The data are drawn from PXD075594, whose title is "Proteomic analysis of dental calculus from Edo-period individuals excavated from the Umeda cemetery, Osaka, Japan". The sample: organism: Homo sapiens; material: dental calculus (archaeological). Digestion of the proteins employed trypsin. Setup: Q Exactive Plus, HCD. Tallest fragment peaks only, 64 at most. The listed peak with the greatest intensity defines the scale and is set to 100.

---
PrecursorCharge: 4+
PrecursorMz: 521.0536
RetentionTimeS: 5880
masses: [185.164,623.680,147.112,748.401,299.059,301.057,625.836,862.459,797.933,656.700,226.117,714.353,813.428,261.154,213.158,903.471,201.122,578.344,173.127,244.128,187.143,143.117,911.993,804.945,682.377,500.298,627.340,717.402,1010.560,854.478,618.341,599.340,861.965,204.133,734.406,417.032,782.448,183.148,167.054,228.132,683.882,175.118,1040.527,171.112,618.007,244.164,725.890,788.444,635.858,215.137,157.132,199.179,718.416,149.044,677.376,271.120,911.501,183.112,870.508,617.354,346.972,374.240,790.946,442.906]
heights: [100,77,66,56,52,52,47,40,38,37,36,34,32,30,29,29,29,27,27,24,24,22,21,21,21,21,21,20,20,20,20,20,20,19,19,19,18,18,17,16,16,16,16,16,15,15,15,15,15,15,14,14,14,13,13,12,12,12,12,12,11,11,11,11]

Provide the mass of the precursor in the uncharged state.
Neutral mass = 4 × (m/z − 1.00728) = 2080.185 Da.

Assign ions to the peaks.
a2 (185.164), y17(3+) (623.680), y1 (147.112), y18(3+) (656.700), y2 (261.154), b2 (213.158), y11(2+) (578.344), y2-NH3 (244.128), b4 (500.298), b12(2+) (627.340), b16(2+) (854.478), y5-NH3 (599.340), y15-H2O(2+) (782.448), b13(2+) (683.882), y12(2+) (635.858), y13-H2O(2+) (677.376), y3 (374.240)

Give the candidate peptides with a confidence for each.
IVMRIPTDGGGRLVIELNK (98%)

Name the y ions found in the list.
y1, y2, y3, y11, y12, y17 and y18.

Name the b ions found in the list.
b2, b4, b12, b13 and b16.

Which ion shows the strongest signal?
The annotation at m/z 185.164 is a2, which stands for the first 2 residues (IV), charge 1+, minus CO.

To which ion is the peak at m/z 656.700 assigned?
mz=656.700; ion=y18(3+); description=the last 18 residues (VMRIPTDGGGRLVIELNK), charge 3+